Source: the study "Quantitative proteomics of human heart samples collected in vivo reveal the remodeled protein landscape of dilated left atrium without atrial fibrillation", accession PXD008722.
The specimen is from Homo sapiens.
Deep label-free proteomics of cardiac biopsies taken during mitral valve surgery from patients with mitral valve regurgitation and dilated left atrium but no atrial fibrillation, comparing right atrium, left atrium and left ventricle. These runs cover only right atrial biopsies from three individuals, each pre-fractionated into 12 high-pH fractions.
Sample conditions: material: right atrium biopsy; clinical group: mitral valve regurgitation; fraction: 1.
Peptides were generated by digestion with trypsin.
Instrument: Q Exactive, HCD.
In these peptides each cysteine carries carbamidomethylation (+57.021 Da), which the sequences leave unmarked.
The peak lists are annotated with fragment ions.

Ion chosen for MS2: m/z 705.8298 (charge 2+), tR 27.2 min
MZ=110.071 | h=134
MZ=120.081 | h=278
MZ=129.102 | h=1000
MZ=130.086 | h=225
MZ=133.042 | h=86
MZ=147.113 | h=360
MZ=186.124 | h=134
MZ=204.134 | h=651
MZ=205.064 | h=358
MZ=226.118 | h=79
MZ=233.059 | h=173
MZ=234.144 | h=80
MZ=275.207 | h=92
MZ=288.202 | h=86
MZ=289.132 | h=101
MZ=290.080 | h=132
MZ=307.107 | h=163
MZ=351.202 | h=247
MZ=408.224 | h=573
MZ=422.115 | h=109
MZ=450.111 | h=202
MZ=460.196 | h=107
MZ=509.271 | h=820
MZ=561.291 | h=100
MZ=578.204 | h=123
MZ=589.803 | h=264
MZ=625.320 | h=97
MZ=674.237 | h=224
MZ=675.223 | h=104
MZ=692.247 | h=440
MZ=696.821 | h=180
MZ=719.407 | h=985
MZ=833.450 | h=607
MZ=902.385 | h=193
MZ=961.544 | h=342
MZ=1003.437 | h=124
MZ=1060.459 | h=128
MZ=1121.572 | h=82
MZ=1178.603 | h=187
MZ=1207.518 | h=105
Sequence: no confident match